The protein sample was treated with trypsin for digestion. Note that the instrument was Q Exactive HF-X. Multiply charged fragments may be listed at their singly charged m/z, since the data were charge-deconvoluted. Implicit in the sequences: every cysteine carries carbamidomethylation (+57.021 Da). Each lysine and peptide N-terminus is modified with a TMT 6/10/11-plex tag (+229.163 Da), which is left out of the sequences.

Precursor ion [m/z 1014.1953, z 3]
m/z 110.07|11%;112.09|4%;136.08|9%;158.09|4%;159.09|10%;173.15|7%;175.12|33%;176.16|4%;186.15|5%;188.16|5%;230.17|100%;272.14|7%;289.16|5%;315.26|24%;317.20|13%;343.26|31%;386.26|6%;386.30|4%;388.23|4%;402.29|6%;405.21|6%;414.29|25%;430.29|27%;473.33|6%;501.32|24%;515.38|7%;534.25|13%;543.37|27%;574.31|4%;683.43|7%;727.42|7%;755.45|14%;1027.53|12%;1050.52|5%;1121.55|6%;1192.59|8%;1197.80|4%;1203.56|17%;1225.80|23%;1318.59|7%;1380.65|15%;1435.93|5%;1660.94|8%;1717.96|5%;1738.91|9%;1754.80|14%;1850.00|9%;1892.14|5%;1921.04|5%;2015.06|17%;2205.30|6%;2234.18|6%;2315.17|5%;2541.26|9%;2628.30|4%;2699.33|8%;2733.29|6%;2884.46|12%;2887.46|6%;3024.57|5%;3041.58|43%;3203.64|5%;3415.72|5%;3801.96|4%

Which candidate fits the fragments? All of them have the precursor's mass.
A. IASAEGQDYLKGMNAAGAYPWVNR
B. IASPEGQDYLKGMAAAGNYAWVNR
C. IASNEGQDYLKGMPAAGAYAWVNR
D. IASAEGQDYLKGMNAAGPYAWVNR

Choice B (IASPEGQDYLKGMAAAGNYAWVNR). The matched b and y ions number 7 for A, 15 for B, 7 for C and 7 for D.

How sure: 99%
Fragment ions:
- 112.09: immonium R-NH3
- 136.08: immonium Y
- 158.09: y(1)-NH3
- 159.09: immonium W
- 175.12: y(1)
- 230.17: whole tag
- 272.14: y(2)-NH3
- 289.16: y(2)
- 315.26: a(1)
- 343.26: b(1)
- 386.30: a(2)
- 388.23: y(3)
- 414.29: b(2)
- 473.33: a(3)
- 501.32: b(3)
- 574.31: y(4)
- 727.42: b(5)
- 1027.53: b(8)
- 1050.52: y(9)
- 1121.55: y(10)
- 1192.59: y(11)
- 1380.65: y(13)
- 1660.94: b(11)
- 1717.96: b(12)